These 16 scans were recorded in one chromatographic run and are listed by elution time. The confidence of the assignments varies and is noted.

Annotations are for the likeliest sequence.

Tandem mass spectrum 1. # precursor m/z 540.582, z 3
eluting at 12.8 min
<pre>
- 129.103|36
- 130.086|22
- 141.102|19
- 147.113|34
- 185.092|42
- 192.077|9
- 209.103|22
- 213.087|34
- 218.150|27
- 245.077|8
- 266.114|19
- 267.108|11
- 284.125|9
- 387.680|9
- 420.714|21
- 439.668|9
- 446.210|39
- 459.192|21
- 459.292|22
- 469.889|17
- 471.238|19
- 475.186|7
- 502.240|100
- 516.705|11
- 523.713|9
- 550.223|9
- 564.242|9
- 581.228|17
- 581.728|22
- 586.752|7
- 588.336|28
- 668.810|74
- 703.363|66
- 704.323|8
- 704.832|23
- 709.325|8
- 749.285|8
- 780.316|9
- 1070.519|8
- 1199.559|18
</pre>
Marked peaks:
- 147.11: y1 +K
- 218.15: y2 +A
- 459.29: y4 +LQ
- 588.34: y5 +E
- 703.36: y6 +D
- 420.71: y7(2+) +H
- 471.24: y8(2+) +T
- 1070.52: y9 +E
- 1199.56: y10 +E
- 668.81: y11(2+) +H
- 446.21: y11(3+)
- 704.32: y12(2+) +A
- 469.89: y12(3+)
- 502.24: y13(3+) +P
- 213.09: b2 +DP
- 284.13: b3 +A
- 550.22: b5 +HE
- 780.32: b7 +ET
- 459.19: b8(2+) +H
- 516.71: b9(2+) +D
- 581.23: b10(2+) +E
- 129.10: y1-H2O
- 130.09: y1-NH3
- 266.11: b3-H2O
- 185.09: a2
- 209.10: internal AH
- 245.08: internal DE
- 267.11: internal HE
- 564.24: internal PAHEE
- 581.73: b10(2+) iso1
Assignment: DPAHEETHDELQAK (99%)
Elemental formula: C67H102N20O27 | Organism: Candidatus Thiodictyon | Neutral mass: 1618.724 Da | Order not shown by the fragments: L11-Q12

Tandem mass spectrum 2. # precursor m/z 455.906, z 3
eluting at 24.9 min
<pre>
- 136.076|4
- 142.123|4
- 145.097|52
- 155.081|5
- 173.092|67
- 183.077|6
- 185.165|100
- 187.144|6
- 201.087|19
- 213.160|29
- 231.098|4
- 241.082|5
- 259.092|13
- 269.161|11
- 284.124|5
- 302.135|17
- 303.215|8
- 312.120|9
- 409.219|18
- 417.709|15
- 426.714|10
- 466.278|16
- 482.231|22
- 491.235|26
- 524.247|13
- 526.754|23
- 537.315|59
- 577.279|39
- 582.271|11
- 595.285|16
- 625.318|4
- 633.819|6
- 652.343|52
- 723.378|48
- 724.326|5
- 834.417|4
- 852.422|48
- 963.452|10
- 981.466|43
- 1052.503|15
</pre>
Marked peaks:
- 303.22: y2 +RK
- 466.28: y3 +Y
- 537.32: y4 +A
- 269.16: y4(2+)
- 652.34: y5 +D
- 723.38: y6 +A
- 852.42: y7 +E
- 426.71: y7(2+)
- 981.47: y8 +E
- 491.24: y8(2+)
- 1052.50: y9 +A
- 526.75: y9(2+)
- 577.28: y10(2+) +T
- 633.82: y11(2+) +L
- 213.16: b2 +VL
- 834.42: y7-H2O
- 417.71: y7-H2O(2+)
- 963.45: y8-H2O
- 482.23: y8-H2O(2+)
- 625.32: b6-H2O
- 185.17: a2
- 145.10: internal TA-CO
- 155.08: internal TA-H2O
- 173.09: internal TA
- 183.08: internal AE-H2O
- 201.09: internal AE
- 231.10: internal EE-CO
- 241.08: internal EE-H2O
- 259.09: internal EE
- 284.12: internal TAE-H2O
- 302.14: internal TAE
- 136.08: imm(Y)
Assignment: VLTAEEADAYRK (99%)
Elemental formula: C59H96N16O21 | Organism: Candidatus Thiodictyon | Neutral mass: 1364.696 Da | Order not shown by the fragments: R11-K12

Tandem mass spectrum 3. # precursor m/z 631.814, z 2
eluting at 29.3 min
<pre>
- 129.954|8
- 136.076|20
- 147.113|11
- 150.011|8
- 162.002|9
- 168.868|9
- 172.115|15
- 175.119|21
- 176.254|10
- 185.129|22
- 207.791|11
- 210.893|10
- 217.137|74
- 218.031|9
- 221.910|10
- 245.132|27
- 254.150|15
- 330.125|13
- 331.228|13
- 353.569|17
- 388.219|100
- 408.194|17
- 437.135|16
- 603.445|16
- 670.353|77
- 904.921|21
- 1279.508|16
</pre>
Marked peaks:
- 147.11: y1 +K
- 388.22: y4 +PGS
- 670.35: y7 +PGQ
- 245.13: b2 +MI
- 408.19: b3 +Y
- 217.14: a2
- 136.08: imm(Y)
Assignment: MIYANPGQPGSK (90%)
Elemental formula: C55H87N15O17S | Organism: Candidatus Thiodictyon | Neutral mass: 1261.613 Da | Order not shown by the fragments: M1-I2, A4-N5, P6-Q8, P9-S11

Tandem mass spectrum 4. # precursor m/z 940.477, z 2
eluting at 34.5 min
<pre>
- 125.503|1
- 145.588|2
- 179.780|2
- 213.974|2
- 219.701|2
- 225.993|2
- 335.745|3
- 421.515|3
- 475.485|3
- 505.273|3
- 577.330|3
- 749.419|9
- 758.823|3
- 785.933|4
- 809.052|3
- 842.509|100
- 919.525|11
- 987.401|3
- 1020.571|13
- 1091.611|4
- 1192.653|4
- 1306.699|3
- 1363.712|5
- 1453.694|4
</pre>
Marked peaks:
- 577.33: y5
- 749.42: y7 +AT
- 919.53: y9 +AV
- 1020.57: y10 +T
- 1091.61: y11 +A
- 1192.65: y12 +T
- 1306.70: y13 +N
- 1363.71: y14 +G
Assignment: VTDNSGNTATAVATTTTVR (90%)
Elemental formula: C75H130N24O32 | Organism: Candidatus Thiodictyon | Neutral mass: 1878.939 Da | Order not shown by the fragments: V1-S5, A11-V12, A13-T14, T15-R19

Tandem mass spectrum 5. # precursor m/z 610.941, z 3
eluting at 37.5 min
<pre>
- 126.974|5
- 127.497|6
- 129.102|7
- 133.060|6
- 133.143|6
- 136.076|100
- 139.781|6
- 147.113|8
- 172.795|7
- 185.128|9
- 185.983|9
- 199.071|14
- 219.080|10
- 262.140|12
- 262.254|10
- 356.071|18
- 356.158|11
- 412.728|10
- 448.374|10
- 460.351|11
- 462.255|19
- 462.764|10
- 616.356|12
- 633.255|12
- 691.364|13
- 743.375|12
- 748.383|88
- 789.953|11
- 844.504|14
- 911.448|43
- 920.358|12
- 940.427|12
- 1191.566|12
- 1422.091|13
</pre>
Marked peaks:
- 147.11: y1 +K
- 262.14: y2 +D
- 462.26: y4 +SI
- 691.36: y6 +TQ
- 748.38: y7 +G
- 911.45: y8 +Y
- 185.13: b2 +LA
- 633.26: b6
- 920.36: b9 +ASE
- 129.10: y1-H2O
- 219.08: internal AM(+15.99)
- 136.08: imm(Y)
Assignment: LAM(+15.99)EGDASEYGTQSIDK (99%)
Elemental formula: C75H119N19O32S | Organism: Candidatus Thiodictyon | Neutral mass: 1829.801 Da | Order not shown by the fragments: L1-A2, M3-D6, A7-E9, T12-Q13, S14-I15

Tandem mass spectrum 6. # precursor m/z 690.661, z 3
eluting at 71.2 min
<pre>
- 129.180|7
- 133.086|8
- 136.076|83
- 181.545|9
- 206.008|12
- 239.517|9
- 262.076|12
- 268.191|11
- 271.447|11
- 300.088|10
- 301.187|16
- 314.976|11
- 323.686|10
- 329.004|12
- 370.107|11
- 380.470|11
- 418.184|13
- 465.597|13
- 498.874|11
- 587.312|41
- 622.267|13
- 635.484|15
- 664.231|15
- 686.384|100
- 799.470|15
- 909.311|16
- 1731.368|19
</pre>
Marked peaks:
- 301.19: y3 +GPK
- 587.31: y6 +NAT
- 686.38: y7 +V
- 799.47: y8 +L
- 136.08: imm(Y)
Assignment: AGQTEDLDYDYLVNATGPK (60%)
Neutral mass: 2068.961 Da

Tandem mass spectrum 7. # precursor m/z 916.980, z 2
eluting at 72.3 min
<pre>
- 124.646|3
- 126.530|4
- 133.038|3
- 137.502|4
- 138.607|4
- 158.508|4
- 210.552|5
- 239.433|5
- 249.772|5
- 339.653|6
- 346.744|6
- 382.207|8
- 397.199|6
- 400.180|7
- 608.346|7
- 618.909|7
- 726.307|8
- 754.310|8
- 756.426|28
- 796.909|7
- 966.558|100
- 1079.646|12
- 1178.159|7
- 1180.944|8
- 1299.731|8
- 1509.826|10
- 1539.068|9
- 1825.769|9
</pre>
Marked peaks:
- 756.43: y7
- 966.56: y9 +PL
- 1079.65: y10 +I
- 1299.73: y12 +GY
- 754.31: b7
- 382.21: internal PANV
Assignment: IADSM(+15.99)GYIPLPANVVEK (90%)
Elemental formula: C82H133N19O26S | Organism: Candidatus Thiodictyon | Neutral mass: 1831.945 Da | Order not shown by the fragments: I1-M5, G6-Y7, P9-L10, P11-K17

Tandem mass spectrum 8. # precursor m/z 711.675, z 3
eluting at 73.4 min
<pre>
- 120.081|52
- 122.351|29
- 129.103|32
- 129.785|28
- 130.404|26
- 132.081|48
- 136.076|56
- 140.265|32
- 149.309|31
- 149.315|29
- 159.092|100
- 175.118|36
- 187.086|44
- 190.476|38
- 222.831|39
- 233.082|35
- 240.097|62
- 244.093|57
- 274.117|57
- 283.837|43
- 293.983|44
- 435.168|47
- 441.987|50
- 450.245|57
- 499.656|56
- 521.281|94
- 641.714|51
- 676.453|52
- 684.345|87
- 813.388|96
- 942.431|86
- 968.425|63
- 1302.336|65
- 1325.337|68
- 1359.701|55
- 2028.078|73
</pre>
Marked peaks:
- 175.12: y1 +R
- 450.25: y3 +FQ
- 521.28: y4 +A
- 684.35: y5 +Y
- 813.39: y6 +E
- 942.43: y7 +E
- 240.10: b2 +(-17.03)-QQ
- 120.08: imm(F)
- 136.08: imm(Y)
- 159.09: imm(W)
Assignment: (-17.03)-QQEKPPAGVSWEEYAFQR (90%)
Elemental formula: C97H137N25O30 | Organism: Candidatus Thiodictyon | Neutral mass: 2132.003 Da | Order not shown by the fragments: Q1-Q2, E3-W11, F16-Q17

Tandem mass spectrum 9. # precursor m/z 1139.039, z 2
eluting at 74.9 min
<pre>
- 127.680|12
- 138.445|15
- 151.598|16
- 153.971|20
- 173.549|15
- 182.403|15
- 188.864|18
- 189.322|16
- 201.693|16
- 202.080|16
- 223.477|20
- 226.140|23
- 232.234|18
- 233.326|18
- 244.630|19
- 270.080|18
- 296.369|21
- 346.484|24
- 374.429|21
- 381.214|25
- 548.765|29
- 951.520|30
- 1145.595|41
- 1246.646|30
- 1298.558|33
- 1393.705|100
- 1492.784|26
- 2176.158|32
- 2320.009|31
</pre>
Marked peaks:
- 381.21: y3 +SFK
- 951.52: y9
- 1145.60: y11 +GH
- 1246.65: y12 +T
- 1393.71: y13 +F
- 1492.78: y14 +V
Assignment: SDSSGTSYVFTGHLAAISDSFK (90%)
Elemental formula: C100H149N25O36 | Organism: Candidatus Thiodictyon | Neutral mass: 2276.063 Da | Order not shown by the fragments: S1-Y8, G12-H13, L14-D19, S20-K22

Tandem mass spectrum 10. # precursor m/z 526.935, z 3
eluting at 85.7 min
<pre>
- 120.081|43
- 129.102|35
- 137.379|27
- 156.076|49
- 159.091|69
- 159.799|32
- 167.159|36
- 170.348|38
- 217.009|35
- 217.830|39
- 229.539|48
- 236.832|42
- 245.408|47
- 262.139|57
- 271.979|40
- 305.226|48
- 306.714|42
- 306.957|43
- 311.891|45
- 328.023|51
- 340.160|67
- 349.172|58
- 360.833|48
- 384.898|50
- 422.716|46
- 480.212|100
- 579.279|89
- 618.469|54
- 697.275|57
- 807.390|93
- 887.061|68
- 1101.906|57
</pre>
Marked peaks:
- 262.14: y2 +DK
- 349.17: y3 +S
- 480.21: y4 +M
- 579.28: y5 +V
- 807.39: y7 +DL
- 129.10: y1-H2O
- 340.16: b5-H2O
Assignment: SAGAAIMAVDLVMSDK (90%)
Elemental formula: C66H115N17O23S2 | Organism: Candidatus Thiodictyon | Neutral mass: 1577.783 Da | Order not shown by the fragments: S1-V9, D10-L11, D15-K16

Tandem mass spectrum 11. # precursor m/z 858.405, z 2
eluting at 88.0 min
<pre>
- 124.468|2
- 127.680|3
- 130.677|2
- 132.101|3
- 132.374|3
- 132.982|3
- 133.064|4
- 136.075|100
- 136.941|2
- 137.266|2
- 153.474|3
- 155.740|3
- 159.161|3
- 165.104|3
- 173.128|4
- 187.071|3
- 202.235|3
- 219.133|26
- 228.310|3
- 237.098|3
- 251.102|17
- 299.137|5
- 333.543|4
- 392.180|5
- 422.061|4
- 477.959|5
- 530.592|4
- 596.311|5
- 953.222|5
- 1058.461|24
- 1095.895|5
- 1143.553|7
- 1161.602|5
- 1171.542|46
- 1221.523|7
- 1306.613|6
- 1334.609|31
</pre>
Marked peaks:
- 132.10: y1 +L
- 219.13: y2 +S
- 1058.46: b9
- 1171.54: b10 +L
- 1334.61: b11 +Y
- 1143.55: a10
- 1306.61: a11
- 251.10: internal YS
- 392.18: internal DLY
- 136.08: imm(Y)
Assignment: MTTHPVEFDLYYSL (90%)
Elemental formula: C80H114N16O24S | Organism: Candidatus Thiodictyon | Neutral mass: 1714.795 Da | Order not shown by the fragments: M1-D9

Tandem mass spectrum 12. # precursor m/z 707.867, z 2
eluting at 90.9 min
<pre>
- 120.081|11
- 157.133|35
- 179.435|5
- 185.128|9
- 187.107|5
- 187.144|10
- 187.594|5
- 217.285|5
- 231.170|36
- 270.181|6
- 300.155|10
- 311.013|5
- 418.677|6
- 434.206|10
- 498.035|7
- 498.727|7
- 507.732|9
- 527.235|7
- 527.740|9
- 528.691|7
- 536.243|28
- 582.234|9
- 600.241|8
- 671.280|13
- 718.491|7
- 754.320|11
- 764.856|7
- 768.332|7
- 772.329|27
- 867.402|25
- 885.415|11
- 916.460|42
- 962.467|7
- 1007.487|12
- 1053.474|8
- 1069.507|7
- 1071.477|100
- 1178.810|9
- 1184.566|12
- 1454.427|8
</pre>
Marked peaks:
- 231.17: y2 +VL
- 600.24: b5
- 671.28: b6 +A
- 772.33: b7 +T
- 885.42: b8 +L
- 507.73: b9(2+) +E
- 1071.48: b10 +G
- 536.24: b10(2+)
- 1184.57: b11 +L
- 582.23: b5-H2O
- 754.32: b7-H2O
- 867.40: b8-H2O
- 434.21: b8-H2O(2+)
- 498.73: b9-H2O(2+)
- 1053.47: b10-H2O
- 527.24: b10-H2O(2+)
- 270.18: internal GLV
- 300.16: internal LEG
- 527.74: b10-H2O(2+) iso1
Assignment: DM(+15.99)HTVATLEGLVL (99%)
Elemental formula: C61H103N15O21S | Organism: Candidatus Thiodictyon | Neutral mass: 1413.719 Da | Order not shown by the fragments: D1-V5, V12-L13

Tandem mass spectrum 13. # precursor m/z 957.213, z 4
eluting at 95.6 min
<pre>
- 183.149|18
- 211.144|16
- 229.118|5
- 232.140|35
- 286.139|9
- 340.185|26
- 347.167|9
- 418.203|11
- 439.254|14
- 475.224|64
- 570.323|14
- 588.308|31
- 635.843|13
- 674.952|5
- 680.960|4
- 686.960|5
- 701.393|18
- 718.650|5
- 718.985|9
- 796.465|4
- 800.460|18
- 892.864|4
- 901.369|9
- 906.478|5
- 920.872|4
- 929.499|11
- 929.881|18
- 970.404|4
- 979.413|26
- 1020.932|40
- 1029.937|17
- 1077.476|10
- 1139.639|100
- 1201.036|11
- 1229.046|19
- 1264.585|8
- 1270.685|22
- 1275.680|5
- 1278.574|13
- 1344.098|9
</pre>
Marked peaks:
- 232.14: y2 +GR
- 347.17: y3 +D
- 418.20: y4 +A
- 475.22: y5 +G
- 588.31: y6 +L
- 701.39: y7 +L
- 800.46: y8 +V
- 929.50: y9 +E
- 1139.64: y11 +PL
- 570.32: y11(2+)
- 1270.69: y12 +M
- 635.84: y12(2+)
- 901.37: b16(2+)
- 929.88: b17(2+) +G
- 979.41: b18(2+) +V
- 1029.94: b19(2+) +T
- 686.96: b19(3+)
- 1229.05: b23(2+)
- 1278.57: b24(2+) +V
- 1344.10: b25(2+) +M
- 920.87: b17-H2O(2+)
- 970.40: b18-H2O(2+)
- 1020.93: b19-H2O(2+)
- 1077.48: b20-H2O(2+)
- 183.15: internal PL-CO
- 211.14: internal PL
- 229.12: internal EV
- 286.14: internal EGV
- 340.19: internal PLE
- 439.25: internal PLEV
Assignment: EAMTASEHEVHDATYEGVTILDGVMPLEVLLGADGR (90%)
Elemental formula: C164H261N43O58S2 | Organism: Candidatus Thiodictyon | Neutral mass: 3824.823 Da | Order not shown by the fragments: E1-E16, I20-G23, P26-L27, G35-R36

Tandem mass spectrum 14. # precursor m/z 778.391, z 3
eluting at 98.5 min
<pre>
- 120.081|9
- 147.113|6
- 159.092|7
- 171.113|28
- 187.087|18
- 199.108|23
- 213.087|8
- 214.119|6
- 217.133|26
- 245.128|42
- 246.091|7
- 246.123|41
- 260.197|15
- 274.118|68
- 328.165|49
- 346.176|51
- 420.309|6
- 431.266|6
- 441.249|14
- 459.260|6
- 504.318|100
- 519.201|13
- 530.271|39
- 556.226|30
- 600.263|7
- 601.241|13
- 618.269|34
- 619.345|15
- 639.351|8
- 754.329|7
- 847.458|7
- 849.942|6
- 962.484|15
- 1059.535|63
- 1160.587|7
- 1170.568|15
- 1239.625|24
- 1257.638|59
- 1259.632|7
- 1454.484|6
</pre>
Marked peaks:
- 147.11: y1 +K
- 260.20: y2 +L
- 504.32: y4 +PF
- 619.35: y5 +D
- 847.46: y7 +LD
- 962.48: y8 +D
- 1059.54: y9 +P
- 530.27: y9(2+)
- 1160.59: y10 +T
- 1257.64: y11 +P
- 274.12: b2 +SW
- 519.20: b4 +MN
- 618.27: b5 +V
- 1239.63: y11-H2O
- 849.94: y15-NH3(2+)
- 600.26: b5-H2O
- 601.24: b5-NH3
- 246.12: a2
- 171.11: internal PT-CO
- 199.11: internal PT
- 213.09: internal PD
- 214.12: internal NV
- 217.13: internal PF-CO
- 245.13: internal PF
- 246.09: internal MN
- 328.17: internal PFT-H2O
- 346.18: internal PFT
- 459.26: internal PFTL
- 556.23: internal PDLDD
- 120.08: imm(F)
- 159.09: imm(W)
Assignment: SWMNVPFTLPTPDLDDPFLK (99%)
Elemental formula: C110H161N23O31S | Organism: Candidatus Thiodictyon | Neutral mass: 2332.151 Da | Order not shown by the fragments: S1-W2, M3-N4, P6-L9, L14-D15, P17-F18

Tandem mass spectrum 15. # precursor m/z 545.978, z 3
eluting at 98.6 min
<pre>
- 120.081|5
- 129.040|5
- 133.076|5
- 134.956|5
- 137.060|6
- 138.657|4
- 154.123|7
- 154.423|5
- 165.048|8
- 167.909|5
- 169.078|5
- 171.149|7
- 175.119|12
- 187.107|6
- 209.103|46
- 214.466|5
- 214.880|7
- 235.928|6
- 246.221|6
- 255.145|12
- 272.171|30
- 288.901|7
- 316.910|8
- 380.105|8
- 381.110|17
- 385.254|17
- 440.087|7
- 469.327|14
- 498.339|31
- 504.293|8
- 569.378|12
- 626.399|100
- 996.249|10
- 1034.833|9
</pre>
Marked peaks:
- 175.12: y1 +R
- 272.17: y2 +P
- 385.25: y3 +L
- 498.34: y4 +L
- 569.38: y5 +A
- 626.40: y6 +G
- 255.15: y2-NH3
Assignment: VGPASWLADLGALLPR (90%)
Elemental formula: C76H122N20O20 | Organism: Candidatus Thiodictyon | Neutral mass: 1634.912 Da | Order not shown by the fragments: V1-L10

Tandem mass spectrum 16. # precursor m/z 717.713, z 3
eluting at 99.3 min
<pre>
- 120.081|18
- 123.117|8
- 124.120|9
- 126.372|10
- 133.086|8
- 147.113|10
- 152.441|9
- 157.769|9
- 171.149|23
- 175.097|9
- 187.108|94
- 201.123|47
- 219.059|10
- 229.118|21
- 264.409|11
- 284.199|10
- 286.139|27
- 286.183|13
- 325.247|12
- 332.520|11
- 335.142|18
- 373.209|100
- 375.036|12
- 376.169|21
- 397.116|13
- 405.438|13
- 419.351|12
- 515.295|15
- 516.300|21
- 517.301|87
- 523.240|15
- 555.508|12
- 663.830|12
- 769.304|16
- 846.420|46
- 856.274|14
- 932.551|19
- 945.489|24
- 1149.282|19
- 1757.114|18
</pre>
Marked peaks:
- 147.11: y1 +K
- 373.21: y3 +PE
- 187.11: y3(2+)
- 846.42: y8
- 945.49: y9 +V
- 229.12: b2 +DL
- 286.14: b3 +G
- 201.12: a2
- 284.20: internal LGL
- 120.08: imm(F)
Assignment: DLGLLDYFGLVVSGDTLPEK (90%)
Elemental formula: C99H155N21O32 | Organism: Candidatus Thiodictyon | Neutral mass: 2150.117 Da | Order not shown by the fragments: D1-L2, L4-V11, S13-L17, P18-E19

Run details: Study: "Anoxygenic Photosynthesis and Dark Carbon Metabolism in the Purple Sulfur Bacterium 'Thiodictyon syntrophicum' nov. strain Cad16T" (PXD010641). Biological source: Candidatus Thiodictyon syntrophicum str. Cad16. Recorded for this sample: strain: Cad16T; genome: GCA_002813775.1; material: cells from in situ dialysis bag culture; medium: autotrophic Pfennig's medium II; setting: Lake Cadagno chemocline, in situ. The peptides result from digestion with trypsin. Setup: Q Exactive, HCD.